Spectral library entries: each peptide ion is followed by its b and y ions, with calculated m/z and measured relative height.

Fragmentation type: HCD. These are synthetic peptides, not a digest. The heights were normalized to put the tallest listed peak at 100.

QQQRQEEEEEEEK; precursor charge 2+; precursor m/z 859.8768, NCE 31
pico 147.11 intens. 51 "y1"
pico 276.16 intens. 100 "y2"
pico 405.20 intens. 31 "y3"
pico 534.24 intens. 54 "y4"
pico 593.26 intens. 16 "b9++"
pico 657.78 intens. 24 "b10++"
pico 663.28 intens. 23 "y5"
pico 722.30 intens. 26 "b11++"
pico 786.82 intens. 20 "b12++"
pico 792.33 intens. 22 "y6"
pico 798.39 intens. 18 "b6"
pico 927.43 intens. 30 "b7"
pico 1056.47 intens. 28 "b8"
pico 1185.51 intens. 50 "b9"
pico 1314.56 intens. 55 "b10"
pico 1443.60 intens. 86 "b11"
pico 1572.64 intens. 21 "b12"

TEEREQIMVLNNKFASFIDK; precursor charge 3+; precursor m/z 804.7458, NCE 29
pico 147.11 intens. 43 "y1"
pico 262.14 intens. 75 "y2"
pico 375.22 intens. 19 "y3"
pico 387.17 intens. 12 "b6++"
pico 443.72 intens. 21 "b7++"
pico 478.27 intens. 8 "y8++"
pico 509.24 intens. 28 "b8++"
pico 516.24 intens. 3 "b4"
pico 522.29 intens. 11 "y4"
pico 535.29 intens. 11 "y9++"
pico 558.77 intens. 24 "b9++"
pico 592.31 intens. 16 "y10++"
pico 609.32 intens. 24 "y5"
pico 645.28 intens. 3 "b5"
pico 648.85 intens. 31 "y11++"
pico 680.36 intens. 35 "y6"
pico 698.39 intens. 9 "y12++"
pico 763.91 intens. 10 "y13++"
pico 773.34 intens. 26 "b6"
pico 793.40 intens. 14 "b13++"
pico 827.43 intens. 93 "y7"
pico 866.94 intens. 24 "b14++"
pico 886.43 intens. 82 "b7"
pico 902.46 intens. 9 "b15++"
pico 945.97 intens. 11 "b16++"
pico 955.52 intens. 26 "y8"
pico 1017.47 intens. 84 "b8"
pico 1019.51 intens. 18 "b17++"
pico 1069.57 intens. 24 "y9"
pico 1091.57 intens. 3 "y18++"
pico 1116.54 intens. 100 "b9"
pico 1133.56 intens. 37 "b19++"
pico 1183.61 intens. 45 "y10"
pico 1229.62 intens. 44 "b10"
pico 1296.69 intens. 26 "y11"
pico 1343.66 intens. 22 "b11"
pico 1457.71 intens. 12 "b12"

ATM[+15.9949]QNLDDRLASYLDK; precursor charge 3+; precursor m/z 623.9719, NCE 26
pico 147.11 intens. 5 "y1"
pico 173.09 intens. 22 "b2"
pico 262.14 intens. 6 "y2"
pico 320.13 intens. 5 "b3"
pico 375.22 intens. 2 "y3"
pico 448.19 intens. 3 "b4"
pico 483.27 intens. 5 "y8++"
pico 531.24 intens. 2 "b9++"
pico 538.29 intens. 2 "y4"
pico 540.79 intens. 50 "y9++"
pico 562.23 intens. 3 "b5"
pico 587.78 intens. 2 "b10++"
pico 598.30 intens. 24 "y10++"
pico 623.30 intens. 2 "b11++"
pico 625.32 intens. 5 "y5"
pico 654.84 intens. 18 "y11++"
pico 675.31 intens. 2 "b6"
pico 696.36 intens. 4 "y6"
pico 711.86 intens. 43 "y12++"
pico 775.89 intens. 76 "y13++"
pico 790.34 intens. 4 "b7"
pico 809.44 intens. 2 "y7"
pico 849.41 intens. 100 "y14++"
pico 862.40 intens. 1 "b15++"
pico 899.94 intens. 5 "y15++"
pico 1080.57 intens. 1 "y9"

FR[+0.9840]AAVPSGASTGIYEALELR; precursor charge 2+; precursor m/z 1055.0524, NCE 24
pico 305.16 intens. 21 "b2"
pico 376.20 intens. 8 "b3"
pico 417.25 intens. 1 "y3"
pico 447.24 intens. 18 "b4"
pico 546.30 intens. 35 "b5"
pico 601.37 intens. 2 "y5"
pico 730.39 intens. 2 "b7"
pico 782.40 intens. 13 "y15++"
pico 831.94 intens. 3 "y16++"
pico 893.47 intens. 3 "y7"
pico 902.98 intens. 3 "y18++"
pico 1046.53 intens. 10 "b11"
pico 1063.58 intens. 4 "y9"
pico 1164.63 intens. 2 "y10"
pico 1251.66 intens. 5 "y11"
pico 1322.70 intens. 1 "y12"
pico 1379.72 intens. 2 "y13"
pico 1466.75 intens. 2 "y14"
pico 1563.80 intens. 100 "y15"
pico 1662.87 intens. 4 "y16"
pico 1733.91 intens. 3 "y17"
pico 1804.94 intens. 2 "y18"

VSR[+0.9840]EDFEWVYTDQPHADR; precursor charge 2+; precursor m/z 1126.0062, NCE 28
pico 175.12 intens. 7 "y1"
pico 290.15 intens. 6 "y2"
pico 344.19 intens. 4 "b3"
pico 361.18 intens. 12 "y3"
pico 473.24 intens. 3 "b4"
pico 588.26 intens. 4 "b5"
pico 595.29 intens. 59 "y5"
pico 723.35 intens. 43 "y6"
pico 838.38 intens. 18 "y7"
pico 939.43 intens. 43 "y8"
pico 1102.49 intens. 100 "y9"
pico 1201.56 intens. 51 "y10"
pico 1387.64 intens. 43 "y11"
pico 1516.68 intens. 19 "y12"
pico 1663.75 intens. 5 "y13"

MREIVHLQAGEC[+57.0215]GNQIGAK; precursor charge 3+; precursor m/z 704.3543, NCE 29
pico 147.11 intens. 11 "y1"
pico 218.15 intens. 3 "y2"
pico 275.17 intens. 34 "y3"
pico 288.15 intens. 3 "b2"
pico 383.71 intens. 92 "b6++"
pico 388.26 intens. 10 "y4"
pico 440.25 intens. 39 "b7++"
pico 504.28 intens. 100 "b8++"
pico 516.31 intens. 3 "y5"
pico 530.28 intens. 4 "b4"
pico 539.79 intens. 45 "b9++"
pico 552.76 intens. 3 "y11++"
pico 568.31 intens. 13 "b10++"
pico 616.79 intens. 9 "y12++"
pico 629.34 intens. 38 "b5"
pico 630.36 intens. 5 "y6"
pico 632.83 intens. 28 "b11++"
pico 673.33 intens. 18 "y13++"
pico 687.38 intens. 11 "y7"
pico 712.84 intens. 13 "b12++"
pico 741.35 intens. 12 "b13++"
pico 741.86 intens. 15 "y14++"
pico 766.40 intens. 58 "b6"
pico 798.37 intens. 21 "b14++"
pico 847.41 intens. 27 "y8"
pico 862.40 intens. 44 "b15++"
pico 879.49 intens. 27 "b7"
pico 912.46 intens. 5 "y17++"
pico 918.95 intens. 13 "b16++"
pico 947.46 intens. 18 "b17++"
pico 976.45 intens. 12 "y9"
pico 982.98 intens. 8 "b18++"
pico 1007.55 intens. 9 "b8"
pico 1033.47 intens. 59 "y10"
pico 1104.51 intens. 66 "y11"
pico 1232.57 intens. 28 "y12"
pico 1345.65 intens. 5 "y13"

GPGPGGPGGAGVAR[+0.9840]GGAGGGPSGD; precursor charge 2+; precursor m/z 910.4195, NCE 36
pico 134.04 intens. 2 "y1"
pico 155.08 intens. 13 "b2"
pico 191.07 intens. 2 "y2"
pico 212.10 intens. 9 "b3"
pico 278.10 intens. 12 "y3"
pico 309.16 intens. 3 "b4"
pico 366.18 intens. 15 "b5"
pico 375.15 intens. 100 "y4"
pico 423.20 intens. 15 "b6"
pico 432.17 intens. 45 "y5"
pico 480.21 intens. 3 "y12++"
pico 489.19 intens. 14 "y6"
pico 520.25 intens. 3 "b7"
pico 546.22 intens. 30 "y7"
pico 577.27 intens. 6 "b8"
pico 593.78 intens. 5 "y15++"
pico 602.30 intens. 1 "b16++"
pico 617.25 intens. 8 "y8"
pico 634.29 intens. 6 "b9"
pico 674.27 intens. 6 "y9"
pico 705.33 intens. 11 "b10"
pico 731.30 intens. 19 "y10"
pico 762.35 intens. 7 "b11"
pico 815.39 intens. 2 "b22++"
pico 861.42 intens. 18 "b12"
pico 932.46 intens. 14 "b13"
pico 959.42 intens. 2 "y12"
pico 1089.54 intens. 2 "b14"
pico 1146.57 intens. 1 "b15"
pico 1186.54 intens. 4 "y15"
pico 1274.62 intens. 2 "b17"

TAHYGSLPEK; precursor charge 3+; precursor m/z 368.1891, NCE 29
pico 147.11 intens. 27 "y1"
pico 187.11 intens. 43 "y3++"
pico 276.16 intens. 23 "y2"
pico 310.15 intens. 27 "b3"
pico 373.21 intens. 100 "y3"
pico 465.74 intens. 5 "y8++"
pico 473.21 intens. 5 "b4"
pico 501.26 intens. 5 "y9++"
pico 530.24 intens. 5 "b5"
pico 617.27 intens. 32 "b6"
pico 793.41 intens. 12 "y7"

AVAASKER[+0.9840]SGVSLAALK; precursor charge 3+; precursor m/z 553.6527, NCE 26
pico 147.11 intens. 1 "y1"
pico 171.11 intens. 32 "b2"
pico 242.15 intens. 7 "b3"
pico 260.20 intens. 1 "y2"
pico 313.19 intens. 2 "b4"
pico 331.23 intens. 1 "y3"
pico 402.27 intens. 2 "y4"
pico 515.36 intens. 1 "y5"
pico 602.39 intens. 7 "y6"
pico 630.37 intens. 3 "y12++"
pico 673.89 intens. 11 "y13++"
pico 709.40 intens. 19 "y14++"
pico 744.92 intens. 100 "y15++"
pico 758.48 intens. 3 "y8"
pico 794.46 intens. 1 "y16++"
pico 845.51 intens. 4 "y9"

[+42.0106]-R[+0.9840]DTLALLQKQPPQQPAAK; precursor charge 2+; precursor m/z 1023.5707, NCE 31
pico 200.10 intens. 5 "b1"
pico 386.24 intens. 37 "y4"
pico 416.18 intens. 14 "b3"
pico 529.26 intens. 16 "b4"
pico 600.30 intens. 46 "b5"
pico 713.38 intens. 21 "b6"
pico 739.41 intens. 6 "y7"
pico 836.46 intens. 100 "y8"
pico 964.52 intens. 7 "y9"
pico 1092.62 intens. 24 "y10"
pico 1210.68 intens. 19 "b10"
pico 1220.67 intens. 16 "y11"
pico 1333.76 intens. 20 "y12"
pico 1446.84 intens. 6 "y13"
pico 1517.88 intens. 8 "y14"

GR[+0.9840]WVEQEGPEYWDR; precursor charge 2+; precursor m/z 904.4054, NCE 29
pico 175.12 intens. 14 "y1"
pico 215.11 intens. 42 "b2"
pico 290.15 intens. 13 "y2"
pico 401.19 intens. 35 "b3"
pico 476.23 intens. 21 "y3"
pico 500.26 intens. 4 "b4"
pico 629.30 intens. 3 "b5"
pico 639.29 intens. 21 "y4"
pico 797.35 intens. 12 "y12++"
pico 865.38 intens. 32 "y6"
pico 922.41 intens. 100 "y7"
pico 1051.45 intens. 48 "y8"
pico 1179.51 intens. 52 "y9"
pico 1308.55 intens. 80 "y10"
pico 1407.62 intens. 44 "y11"
pico 1593.70 intens. 25 "y12"

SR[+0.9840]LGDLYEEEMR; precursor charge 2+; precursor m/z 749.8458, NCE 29
pico 175.12 intens. 5 "y1"
pico 245.12 intens. 38 "b2"
pico 306.16 intens. 8 "y2"
pico 358.21 intens. 14 "b3"
pico 435.20 intens. 6 "y3"
pico 530.26 intens. 2 "b5"
pico 564.24 intens. 10 "y4"
pico 627.79 intens. 11 "y10++"
pico 693.29 intens. 24 "y5"
pico 856.35 intens. 52 "y6"
pico 969.43 intens. 30 "y7"
pico 1084.46 intens. 21 "y8"
pico 1141.48 intens. 100 "y9"
pico 1254.57 intens. 95 "y10"

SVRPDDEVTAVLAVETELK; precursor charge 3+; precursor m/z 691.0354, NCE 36
pico 147.11 intens. 12 "y1"
pico 187.11 intens. 5 "b2"
pico 260.20 intens. 28 "y2"
pico 343.21 intens. 14 "b3"
pico 389.24 intens. 11 "y3"
pico 400.18 intens. 11 "b7++"
pico 449.72 intens. 8 "b8++"
pico 490.29 intens. 32 "y4"
pico 500.24 intens. 31 "b9++"
pico 535.76 intens. 19 "b10++"
pico 555.29 intens. 11 "b5"
pico 585.29 intens. 9 "b11++"
pico 619.33 intens. 31 "y5"
pico 641.84 intens. 1 "b12++"
pico 670.32 intens. 35 "b6"
pico 718.40 intens. 54 "y6"
pico 789.44 intens. 92 "y7"
pico 799.36 intens. 100 "b7"
pico 898.43 intens. 37 "b8"
pico 902.52 intens. 57 "y8"
pico 999.47 intens. 18 "b9"
pico 1001.59 intens. 18 "y9"
pico 1070.51 intens. 76 "b10"
pico 1169.58 intens. 35 "b11"
pico 1173.67 intens. 6 "y11"
pico 1282.66 intens. 3 "b12"

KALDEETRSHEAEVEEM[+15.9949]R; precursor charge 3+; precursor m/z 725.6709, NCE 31
pico 175.12 intens. 7 "y1"
pico 200.14 intens. 21 "b2"
pico 313.22 intens. 17 "b3"
pico 322.15 intens. 22 "y2"
pico 428.25 intens. 29 "b4"
pico 451.20 intens. 6 "y3"
pico 580.24 intens. 4 "y4"
pico 584.29 intens. 21 "b10++"
pico 648.81 intens. 28 "b11++"
pico 679.31 intens. 7 "y5"
pico 684.33 intens. 25 "b12++"
pico 745.34 intens. 30 "y12++"
pico 748.85 intens. 23 "b13++"
pico 798.39 intens. 8 "b14++"
pico 808.35 intens. 7 "y6"
pico 809.86 intens. 19 "y13++"
pico 862.91 intens. 18 "b15++"
pico 874.38 intens. 62 "y14++"
pico 879.39 intens. 17 "y7"
pico 927.43 intens. 37 "b16++"
pico 931.89 intens. 57 "y15++"
pico 988.44 intens. 100 "y16++"
pico 1008.43 intens. 8 "y8"
pico 1023.96 intens. 100 "y17++"